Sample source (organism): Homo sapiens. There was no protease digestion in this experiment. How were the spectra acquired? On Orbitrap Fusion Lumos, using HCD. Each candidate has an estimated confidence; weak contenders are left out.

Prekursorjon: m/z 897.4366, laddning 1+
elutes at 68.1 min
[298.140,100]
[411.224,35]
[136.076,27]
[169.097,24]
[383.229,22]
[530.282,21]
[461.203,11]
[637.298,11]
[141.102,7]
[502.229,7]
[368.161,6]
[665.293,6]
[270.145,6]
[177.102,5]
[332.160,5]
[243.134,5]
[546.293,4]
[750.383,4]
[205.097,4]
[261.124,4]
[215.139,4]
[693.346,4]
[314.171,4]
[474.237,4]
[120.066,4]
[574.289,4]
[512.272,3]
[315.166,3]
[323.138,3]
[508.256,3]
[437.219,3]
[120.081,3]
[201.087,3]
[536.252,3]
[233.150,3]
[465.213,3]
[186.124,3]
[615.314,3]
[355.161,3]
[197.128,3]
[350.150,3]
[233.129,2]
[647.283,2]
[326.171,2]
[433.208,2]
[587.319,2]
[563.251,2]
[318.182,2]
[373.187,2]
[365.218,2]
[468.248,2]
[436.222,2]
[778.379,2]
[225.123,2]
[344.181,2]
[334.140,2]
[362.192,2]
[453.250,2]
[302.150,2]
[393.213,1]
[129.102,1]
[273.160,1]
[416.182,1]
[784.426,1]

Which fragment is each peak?
y1 +T at 120.066; y2 +I at 233.150; y3 +E at 362.192; y5 +PA at 530.282; y6 +Y at 693.346; b2 +GF at 205.097; b3 +Y at 368.161; b4 +P at 465.213; b5 +A at 536.252; b6 +E at 665.293; b7 +I at 778.379; y2-H2O at 215.139; y3-H2O at 344.181; y5-H2O at 512.272; b6-H2O at 647.283; a2 at 177.102; a4 at 437.219; a5 at 508.256; a6 at 637.298; a7 at 750.383; internal-PAE at 298.140; internal-AEI at 314.171; internal-YPA at 332.160; internal-PAEI at 411.224; internal-YPAE at 461.203; imm. F at 120.081; imm. Y at 136.076

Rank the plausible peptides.
GFYPAEIT
Conf.: 0.99

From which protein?
HLA class I histocompatibility antigen, A alpha chain (HLA-A, P04439), residues 231 to 238 (other genes whose proteins hold it: 5).

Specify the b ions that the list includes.
b2, b3, b4, b5, b6 and b7.

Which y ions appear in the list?
y1, y2, y3, y5 and y6.